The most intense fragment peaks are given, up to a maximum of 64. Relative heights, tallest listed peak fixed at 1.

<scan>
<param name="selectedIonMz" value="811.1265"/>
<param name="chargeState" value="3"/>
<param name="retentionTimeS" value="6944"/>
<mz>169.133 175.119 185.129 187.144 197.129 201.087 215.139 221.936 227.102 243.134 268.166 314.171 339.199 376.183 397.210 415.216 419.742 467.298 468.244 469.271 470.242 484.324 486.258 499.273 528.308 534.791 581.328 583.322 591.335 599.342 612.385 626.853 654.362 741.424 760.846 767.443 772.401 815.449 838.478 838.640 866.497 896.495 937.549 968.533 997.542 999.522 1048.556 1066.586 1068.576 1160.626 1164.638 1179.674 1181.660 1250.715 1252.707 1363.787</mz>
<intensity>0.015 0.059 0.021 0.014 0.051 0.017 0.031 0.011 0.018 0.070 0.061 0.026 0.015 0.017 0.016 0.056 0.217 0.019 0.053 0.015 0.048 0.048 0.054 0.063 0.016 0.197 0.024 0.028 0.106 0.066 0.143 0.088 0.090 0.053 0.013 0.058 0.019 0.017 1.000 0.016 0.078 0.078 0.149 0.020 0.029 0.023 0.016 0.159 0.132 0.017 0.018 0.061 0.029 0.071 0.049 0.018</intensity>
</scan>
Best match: LTAELAPAVMALALEVPEGAPVLR (confidence 99%)
Modified residues: none
Theoretical neutral mass: 2430.3556 Da
Intensity explained: 75%
Bonds covered: 17 of 23
Measured neutral mass: 2430.358 Da
Stretches of unproven order: L1-T2, A3-E4, P7-A8, G19-A20, P21-L23
Peak assignments: {"175.119": "y1", "484.324": "y4", "612.385": "y6", "741.424": "y7", "838.478": "y8", "419.742": "y8++", "937.549": "y9", "469.271": "y9++", "1066.586": "y10", "1179.674": "y11", "1250.715": "y12", "1363.787": "y13", "215.139": "b2", "415.216": "b4", "528.308": "b5", "599.342": "b6", "767.443": "b8", "866.497": "b9", "997.542": "b10", "1068.576": "b11", "1181.660": "b12", "1252.707": "b13", "467.298": "y4-NH3", "197.129": "b2-H2O", "268.166": "b3-H2O", "397.210": "b4-H2O", "581.328": "b6-H2O", "187.144": "a2", "185.129": "int LA", "201.087": "int AE", "227.102": "int PE", "243.134": "int EL", "314.171": "int AEL", "470.242": "int PAVMA"}

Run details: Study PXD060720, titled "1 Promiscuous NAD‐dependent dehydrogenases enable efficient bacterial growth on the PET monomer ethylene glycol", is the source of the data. Material from Paracoccus denitrificans SD1 was analysed. The sample: material: cells. The digest was prepared with trypsin. Measured on Orbitrap Exploris 480 (HCD).